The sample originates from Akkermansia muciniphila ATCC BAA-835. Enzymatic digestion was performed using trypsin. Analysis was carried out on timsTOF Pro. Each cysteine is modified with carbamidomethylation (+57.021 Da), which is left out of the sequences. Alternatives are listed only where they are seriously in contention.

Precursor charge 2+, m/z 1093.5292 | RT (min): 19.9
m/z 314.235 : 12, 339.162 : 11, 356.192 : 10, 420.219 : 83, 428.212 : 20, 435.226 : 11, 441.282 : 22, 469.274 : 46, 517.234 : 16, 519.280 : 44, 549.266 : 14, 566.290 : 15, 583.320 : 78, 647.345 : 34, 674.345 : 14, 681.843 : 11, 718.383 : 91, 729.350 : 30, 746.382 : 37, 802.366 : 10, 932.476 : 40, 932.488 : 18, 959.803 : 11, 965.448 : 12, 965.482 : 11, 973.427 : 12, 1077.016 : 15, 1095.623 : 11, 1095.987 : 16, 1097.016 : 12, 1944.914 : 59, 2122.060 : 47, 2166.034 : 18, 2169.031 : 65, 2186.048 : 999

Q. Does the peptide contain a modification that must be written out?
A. Yes. To be listed: oxidation on M9.

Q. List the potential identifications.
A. LQNLNYFDM(ox)VDVAQVGSTR
Posterior probability: 0.99

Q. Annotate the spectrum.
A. 2186.048: p, 718.383: y7, 420.219: y4, 583.320: b5, 1944.914: y17, 469.274: b4, 519.280: y5, 932.476: y9, 746.382: b6, 647.345: y6, 729.350: b6-17, 441.282: a4, 566.290: b5-17, 339.162: b3-17, 802.366: y14^2, 356.192: b3

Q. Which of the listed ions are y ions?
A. y4, y5, y6, y7, y9, y14 and y17.

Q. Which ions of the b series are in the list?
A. b3, b4, b5 and b6.

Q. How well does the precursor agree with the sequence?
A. Since the calculated m/z is 1093.5310, the error works out to -1.6 ppm.